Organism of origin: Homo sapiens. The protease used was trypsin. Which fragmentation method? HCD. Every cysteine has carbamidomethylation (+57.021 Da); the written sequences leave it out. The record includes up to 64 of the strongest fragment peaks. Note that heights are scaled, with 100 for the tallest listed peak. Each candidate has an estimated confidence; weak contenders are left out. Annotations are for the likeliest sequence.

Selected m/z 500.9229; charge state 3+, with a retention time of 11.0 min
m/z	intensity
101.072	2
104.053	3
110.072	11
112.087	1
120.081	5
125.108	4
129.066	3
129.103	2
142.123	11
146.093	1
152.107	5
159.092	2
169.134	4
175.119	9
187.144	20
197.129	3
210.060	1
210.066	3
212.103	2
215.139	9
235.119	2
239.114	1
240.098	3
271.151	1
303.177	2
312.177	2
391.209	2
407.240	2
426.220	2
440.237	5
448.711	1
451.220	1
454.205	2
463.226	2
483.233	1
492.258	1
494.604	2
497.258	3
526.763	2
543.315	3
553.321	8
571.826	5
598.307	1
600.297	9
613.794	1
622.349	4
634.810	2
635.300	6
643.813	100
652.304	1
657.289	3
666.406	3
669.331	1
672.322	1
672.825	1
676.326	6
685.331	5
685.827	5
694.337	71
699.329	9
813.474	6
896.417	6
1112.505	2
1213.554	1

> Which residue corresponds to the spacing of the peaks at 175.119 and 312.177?
The interval measures 137.058 and matches histidine (H), residue mass 137.059.

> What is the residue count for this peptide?
A total of 13 residues.

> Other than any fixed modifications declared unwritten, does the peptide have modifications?
No reportable modification.

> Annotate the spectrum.
y(1) (175.119), y(2) (312.177), y(3) (426.220), y(4) (497.258), y(5) (657.289), y(8) (896.417), y(8) 2+ (448.711), y(9) 2+ (526.763), y(10) 2+ (600.297), y(11) 2+ (643.813), y(12) 2+ (694.337), y(12) 3+ (463.226), b(2) (215.139), b(5) 2+ (303.177), y(11)-H2O 2+ (634.810), y(11)-NH3 2+ (635.300), y(12)-H2O 2+ (685.331), y(12)-NH3 2+ (685.827), b(2)-H2O (197.129), a(2) (187.144), int. SFR (391.209), int. TSFR (492.258), immonium H (110.072), immonium R-NH3 (112.087), immonium F (120.081)

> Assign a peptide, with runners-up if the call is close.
{"LTSFRPAACANHR": "very strong, 99%"}